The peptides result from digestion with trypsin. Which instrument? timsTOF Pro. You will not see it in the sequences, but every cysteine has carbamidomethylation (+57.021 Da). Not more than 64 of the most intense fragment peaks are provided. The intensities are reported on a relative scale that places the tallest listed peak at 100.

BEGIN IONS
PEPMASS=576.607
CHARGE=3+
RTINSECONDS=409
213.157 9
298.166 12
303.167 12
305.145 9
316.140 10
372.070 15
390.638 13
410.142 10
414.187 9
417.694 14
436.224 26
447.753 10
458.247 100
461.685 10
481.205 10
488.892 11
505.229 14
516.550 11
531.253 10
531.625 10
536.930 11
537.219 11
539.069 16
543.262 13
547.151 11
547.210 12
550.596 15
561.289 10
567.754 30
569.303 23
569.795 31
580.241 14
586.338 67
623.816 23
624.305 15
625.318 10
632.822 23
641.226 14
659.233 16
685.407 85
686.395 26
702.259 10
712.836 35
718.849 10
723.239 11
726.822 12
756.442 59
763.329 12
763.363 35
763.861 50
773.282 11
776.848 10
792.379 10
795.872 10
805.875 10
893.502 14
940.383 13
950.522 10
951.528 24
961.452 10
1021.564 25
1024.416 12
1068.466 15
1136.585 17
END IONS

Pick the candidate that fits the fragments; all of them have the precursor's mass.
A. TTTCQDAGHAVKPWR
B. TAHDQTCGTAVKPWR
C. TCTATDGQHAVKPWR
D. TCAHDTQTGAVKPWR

Candidate A: TTTCQDAGHAVKPWR. The b and y ion matches total 11 for A, 4 for B, 6 for C and 4 for D.

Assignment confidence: 99%
Assignments:
458.247: y3
685.407: y5
586.338: y4
756.442: y6
763.861: y13²⁺ isotope
763.363: y13²⁺
712.836: y12²⁺
1021.564: y9
623.816: y11-H2O²⁺
632.822: y11²⁺
1136.585: y10
624.305: y11-NH3²⁺
893.502: y7
950.522: y8